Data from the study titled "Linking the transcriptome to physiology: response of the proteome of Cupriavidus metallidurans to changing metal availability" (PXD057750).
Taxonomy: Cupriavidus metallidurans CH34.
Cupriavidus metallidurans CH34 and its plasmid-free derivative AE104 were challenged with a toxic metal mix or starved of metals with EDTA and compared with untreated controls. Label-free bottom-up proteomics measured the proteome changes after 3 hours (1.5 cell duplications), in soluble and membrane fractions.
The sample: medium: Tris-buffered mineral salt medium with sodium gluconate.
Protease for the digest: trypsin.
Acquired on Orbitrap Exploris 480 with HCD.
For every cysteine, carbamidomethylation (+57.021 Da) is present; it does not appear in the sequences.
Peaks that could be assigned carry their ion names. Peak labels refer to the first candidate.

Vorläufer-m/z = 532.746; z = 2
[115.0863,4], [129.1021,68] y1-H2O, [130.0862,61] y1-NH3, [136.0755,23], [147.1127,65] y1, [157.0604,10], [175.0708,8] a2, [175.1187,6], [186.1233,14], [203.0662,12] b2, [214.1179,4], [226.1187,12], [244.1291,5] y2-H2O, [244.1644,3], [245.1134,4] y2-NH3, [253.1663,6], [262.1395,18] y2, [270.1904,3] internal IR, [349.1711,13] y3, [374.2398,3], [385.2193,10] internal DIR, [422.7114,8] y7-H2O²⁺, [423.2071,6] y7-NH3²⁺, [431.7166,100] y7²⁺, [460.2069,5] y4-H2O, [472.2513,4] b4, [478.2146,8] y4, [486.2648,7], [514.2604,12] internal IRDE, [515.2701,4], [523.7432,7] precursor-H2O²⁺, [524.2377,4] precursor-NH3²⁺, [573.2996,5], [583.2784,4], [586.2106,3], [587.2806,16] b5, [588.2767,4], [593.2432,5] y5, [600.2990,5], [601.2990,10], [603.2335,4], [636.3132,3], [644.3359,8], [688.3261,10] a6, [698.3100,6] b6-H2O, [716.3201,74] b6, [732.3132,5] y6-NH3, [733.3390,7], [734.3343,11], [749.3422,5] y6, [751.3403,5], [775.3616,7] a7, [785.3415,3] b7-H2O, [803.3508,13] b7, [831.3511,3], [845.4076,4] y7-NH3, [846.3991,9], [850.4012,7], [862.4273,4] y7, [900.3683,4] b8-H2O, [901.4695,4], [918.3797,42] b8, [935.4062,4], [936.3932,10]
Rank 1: SDIRDESDK
Match confidence: 99%
PTMs: none
Chemical formula: C41H69N13O20
Calculated mass: 1063.4782 Da
Share of listed intensity explained: 75%
Protein: DNA gyrase subunit A (gyrA, Q1LQH7)
Residues: 290-298
Species: Cupriavidus metallidurans
Precursor neutral mass: 1063.477 Da
Specificity: one end was not made by the enzyme
Residues whose order the peaks leave open: S1-D2